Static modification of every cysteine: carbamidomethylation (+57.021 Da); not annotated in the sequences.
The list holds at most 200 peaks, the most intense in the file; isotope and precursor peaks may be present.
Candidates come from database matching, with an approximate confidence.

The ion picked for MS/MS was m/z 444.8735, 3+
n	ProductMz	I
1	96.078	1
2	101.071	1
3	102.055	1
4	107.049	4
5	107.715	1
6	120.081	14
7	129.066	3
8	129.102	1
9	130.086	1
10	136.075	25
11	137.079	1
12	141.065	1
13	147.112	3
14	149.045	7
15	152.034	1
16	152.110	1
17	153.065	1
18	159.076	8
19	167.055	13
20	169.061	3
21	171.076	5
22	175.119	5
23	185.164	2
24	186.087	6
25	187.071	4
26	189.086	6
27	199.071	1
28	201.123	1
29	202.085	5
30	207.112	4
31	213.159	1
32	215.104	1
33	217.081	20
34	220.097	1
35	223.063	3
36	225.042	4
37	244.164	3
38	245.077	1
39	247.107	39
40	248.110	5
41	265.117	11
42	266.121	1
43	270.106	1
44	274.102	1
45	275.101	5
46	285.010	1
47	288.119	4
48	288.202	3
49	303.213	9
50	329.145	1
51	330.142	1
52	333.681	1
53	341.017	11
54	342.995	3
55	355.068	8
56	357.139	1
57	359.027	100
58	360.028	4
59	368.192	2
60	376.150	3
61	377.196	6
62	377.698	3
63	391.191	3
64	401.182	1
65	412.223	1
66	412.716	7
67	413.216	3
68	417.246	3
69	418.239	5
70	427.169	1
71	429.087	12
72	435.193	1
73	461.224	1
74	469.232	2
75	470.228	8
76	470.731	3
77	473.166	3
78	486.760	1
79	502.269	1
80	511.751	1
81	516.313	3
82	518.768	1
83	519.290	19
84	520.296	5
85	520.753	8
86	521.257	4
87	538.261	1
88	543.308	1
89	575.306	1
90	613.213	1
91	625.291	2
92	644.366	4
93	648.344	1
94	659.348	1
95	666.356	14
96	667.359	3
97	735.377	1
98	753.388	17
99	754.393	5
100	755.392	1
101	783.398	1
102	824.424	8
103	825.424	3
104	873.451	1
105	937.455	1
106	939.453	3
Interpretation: EYTDASFTN(+0.98)RK [0.99]
PTMs: deamidation on N9
Calculated mass: 1331.5994 Da
Bonds covered: 9 of 10
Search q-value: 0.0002
Source protein: Ceruloplasmin (CP, P00450)
Taxon: Homo sapiens
Residues the ladder does not order: E1-Y2
Explained peaks:
102.055,a1
120.081,immonium F
129.102,y1-H2O
130.086,y1-NH3
136.075,immonium Y
137.079,immonium Y 13C
147.112,y1
152.110,y2^2
265.117,a2
266.121,a2 13C
270.106,TDA-H2O internal
274.102,DAS internal
275.101,b2-H2O
288.119,TDA internal
303.213,y2
333.681,y5^2
368.192,y6-H2O^2
376.150,b3-H2O
377.196,y6^2
377.698,y6^2 13C
412.716,y7^2
413.216,y7^2 13C
418.239,y3
461.224,y8-H2O^2
470.228,y8^2
470.731,y8^2 13C
511.751,y9-H2O^2
519.290,y4
520.296,y4 13C
520.753,y9^2
521.257,y9^2 13C
648.344,y5-H2O
666.356,y5
667.359,y5 13C
735.377,y6-H2O
753.388,y6
754.393,y6 13C
755.392,y6 13C2
824.424,y7
825.424,y7 13C
939.453,y8

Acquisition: The sample material stems from Homo sapiens. Recorded for this sample: material: depleted plasma; treatment: adalimumab; clinical group: axial spondyloarthritis, responder. For digestion, trypsin was used. Mass spectrometer: Q Exactive HF.